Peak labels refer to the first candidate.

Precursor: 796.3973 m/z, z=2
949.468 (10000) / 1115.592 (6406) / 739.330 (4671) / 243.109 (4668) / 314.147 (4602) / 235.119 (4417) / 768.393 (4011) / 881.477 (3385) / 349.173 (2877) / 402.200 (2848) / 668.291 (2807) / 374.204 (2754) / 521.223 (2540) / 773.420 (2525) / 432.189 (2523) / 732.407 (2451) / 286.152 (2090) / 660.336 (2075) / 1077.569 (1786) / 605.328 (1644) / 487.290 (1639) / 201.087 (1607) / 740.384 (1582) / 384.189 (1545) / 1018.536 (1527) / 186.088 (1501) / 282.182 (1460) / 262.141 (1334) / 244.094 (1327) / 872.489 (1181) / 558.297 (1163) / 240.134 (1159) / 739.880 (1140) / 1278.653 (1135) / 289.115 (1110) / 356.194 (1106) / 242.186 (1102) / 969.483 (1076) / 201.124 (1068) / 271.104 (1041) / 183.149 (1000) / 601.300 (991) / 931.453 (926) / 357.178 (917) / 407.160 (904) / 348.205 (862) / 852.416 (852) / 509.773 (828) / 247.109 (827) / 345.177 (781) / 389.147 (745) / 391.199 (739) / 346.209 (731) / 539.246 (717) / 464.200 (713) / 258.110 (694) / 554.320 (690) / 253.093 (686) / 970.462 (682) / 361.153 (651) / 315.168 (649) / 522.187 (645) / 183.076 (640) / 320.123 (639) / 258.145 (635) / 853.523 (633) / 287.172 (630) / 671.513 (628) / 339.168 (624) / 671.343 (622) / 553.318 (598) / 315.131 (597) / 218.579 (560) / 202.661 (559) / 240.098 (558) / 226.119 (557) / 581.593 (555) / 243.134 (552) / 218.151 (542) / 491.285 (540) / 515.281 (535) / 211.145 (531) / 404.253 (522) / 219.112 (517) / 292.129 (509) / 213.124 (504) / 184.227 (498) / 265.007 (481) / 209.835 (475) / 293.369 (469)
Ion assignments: y7 at 773.42, y6 at 660.34, b2 at 201.09, y9-NH3 at 1018.54, y8 at 872.49, y11 at 1278.65, y2-NH3 at 201.12, y9-NH3++ at 509.77, y3 at 346.21, b5-H2O at 539.25, b2-H2O at 183.08, y2 at 218.15
Matches:
- EALDQYVIGQEQAK [probable]
Bond coverage: 7 of 13; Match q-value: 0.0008; Protein match: ATP-dependent Clp protease ATP-binding subunit ClpX (clpX, Q8KFC3); Position in protein: 89-102; Species: Chlorobaculum tepidum; Measured neutral mass: 1590.780 Da

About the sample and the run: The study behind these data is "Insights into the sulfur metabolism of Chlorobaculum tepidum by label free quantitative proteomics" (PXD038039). The sample originates from Chlorobaculum tepidum TLS. Experimental condition: material: whole cell lysate; time: 20 hours post incubation. enzyme=trypsin. How were the ions fragmented? By HCD.